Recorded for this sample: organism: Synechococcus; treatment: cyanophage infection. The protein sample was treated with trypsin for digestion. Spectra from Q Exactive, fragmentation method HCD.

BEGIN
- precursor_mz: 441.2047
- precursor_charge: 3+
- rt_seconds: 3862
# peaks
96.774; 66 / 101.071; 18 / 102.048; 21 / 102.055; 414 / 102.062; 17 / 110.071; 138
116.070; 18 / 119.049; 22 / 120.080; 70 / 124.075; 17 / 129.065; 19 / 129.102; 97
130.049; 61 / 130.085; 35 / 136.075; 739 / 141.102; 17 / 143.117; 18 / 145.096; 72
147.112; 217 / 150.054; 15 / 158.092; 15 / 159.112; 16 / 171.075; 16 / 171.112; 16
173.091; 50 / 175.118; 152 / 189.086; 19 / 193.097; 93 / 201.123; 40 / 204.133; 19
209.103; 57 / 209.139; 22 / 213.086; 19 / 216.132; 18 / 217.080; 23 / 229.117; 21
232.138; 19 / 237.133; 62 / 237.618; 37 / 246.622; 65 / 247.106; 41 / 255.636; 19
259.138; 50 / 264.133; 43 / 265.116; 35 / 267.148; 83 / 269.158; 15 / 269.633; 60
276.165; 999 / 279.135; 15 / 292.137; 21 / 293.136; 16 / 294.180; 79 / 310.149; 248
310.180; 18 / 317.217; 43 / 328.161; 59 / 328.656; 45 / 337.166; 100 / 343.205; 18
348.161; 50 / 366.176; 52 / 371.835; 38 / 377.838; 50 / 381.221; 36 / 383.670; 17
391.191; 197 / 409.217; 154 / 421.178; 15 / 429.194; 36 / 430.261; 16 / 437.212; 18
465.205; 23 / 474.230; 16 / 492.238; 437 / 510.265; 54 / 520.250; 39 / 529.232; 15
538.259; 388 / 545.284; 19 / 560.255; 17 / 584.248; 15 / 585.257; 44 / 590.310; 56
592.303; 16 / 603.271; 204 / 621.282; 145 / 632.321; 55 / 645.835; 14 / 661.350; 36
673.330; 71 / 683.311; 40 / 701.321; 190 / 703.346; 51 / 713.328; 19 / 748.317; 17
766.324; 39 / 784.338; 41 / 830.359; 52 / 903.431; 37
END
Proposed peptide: TAHVEYETDTR
Reliability: near certain
Formula: C55H84N16O22
Theoretical neutral mass: 1320.5946 Da
Precursor error: -1.8 ppm
Explained intensity: 71%
Bonds covered: 9 of 10
Measured neutral mass: 1320.592 Da
Cleavage: one end was not made by the enzyme
Identified fragments: 102.055 (imm. E); 110.071 (imm. H); 136.075 (imm. Y); 145.096 (a_2); 158.092 (y_1-NH3); 173.091 (b_2); 175.118 (y_1); 189.086 (internal TD-CO); 201.123 (internal VE-CO); 209.103 (internal AH); 209.139 (internal HV-CO); 217.080 (internal TD); 229.117 (internal VE); 237.133 (internal HV); 237.618 (y_4-H2O(2+)); 246.622 (y_4(2+)); 259.138 (y_2-NH3); 269.633 (b_5(2+)); 276.165 (y_2); 292.137 (b_3-H2O); 310.149 (b_3); 366.176 (internal HVE); 381.221 (a_4); 383.670 (y_6-H2O(2+)); 391.191 (y_3); 409.217 (b_4); 437.212 (internal AHVE); 474.230 (y_4-H2O); 492.238 (y_4); 510.265 (a_5); 520.250 (b_5-H2O); 538.259 (b_5); 603.271 (y_5-H2O); 621.282 (y_5); 673.330 (a_6); 683.311 (b_6-H2O); 701.321 (b_6); 766.324 (y_6-H2O); 784.338 (y_6); 830.359 (b_7)